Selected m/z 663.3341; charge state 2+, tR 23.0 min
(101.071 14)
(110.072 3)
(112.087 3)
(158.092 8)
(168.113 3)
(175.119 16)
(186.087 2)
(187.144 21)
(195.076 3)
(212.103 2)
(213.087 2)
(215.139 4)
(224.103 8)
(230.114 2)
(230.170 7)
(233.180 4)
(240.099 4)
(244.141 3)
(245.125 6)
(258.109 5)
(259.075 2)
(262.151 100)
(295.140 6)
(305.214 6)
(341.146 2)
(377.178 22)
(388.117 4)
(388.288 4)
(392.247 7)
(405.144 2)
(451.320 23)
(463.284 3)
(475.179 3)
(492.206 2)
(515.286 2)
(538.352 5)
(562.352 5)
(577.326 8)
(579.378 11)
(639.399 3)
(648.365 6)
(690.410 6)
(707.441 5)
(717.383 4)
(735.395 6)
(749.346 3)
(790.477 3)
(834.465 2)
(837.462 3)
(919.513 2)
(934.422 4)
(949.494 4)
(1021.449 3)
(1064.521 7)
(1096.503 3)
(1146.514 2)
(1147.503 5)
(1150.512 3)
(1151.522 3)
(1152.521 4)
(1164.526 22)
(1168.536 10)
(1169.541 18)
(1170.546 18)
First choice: [TMTpro]-SANASVDDSR 99%
Formula: C46[13C]7H89N15[15N]2O22
Precursor error: -0.5 ppm
Explained intensity: 46%
Backbone bonds with an ion: 9 of 9
Taxon: Homo sapiens
Observed mass: 1324.654 Da
Order not fixed by the main ion series: none
What each peak is: 112.087 imm R-17; 158.092 y1-17; 175.119 y1; 186.087 internal AN; 244.141 y2-18; 245.125 y2-17; 262.151 y2; 305.214 cleaved tag; 377.178 y3; 392.247 b1; 463.284 b2; 475.179 y4-17; 492.206 y4; 577.326 b3; 648.365 b4; 717.383 b5-18; 735.395 b5; 749.346 y7; 834.465 b6; 934.422 y9; 949.494 b7; 1064.521 b8

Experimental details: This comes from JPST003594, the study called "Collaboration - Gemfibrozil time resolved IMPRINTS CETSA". This sample is of Homo sapiens origin. Conditions of this sample: strain: PC3; fraction: 18. The digesting enzyme was trypsin. Instrument used: Q Exactive. Fragmentation used: HCD.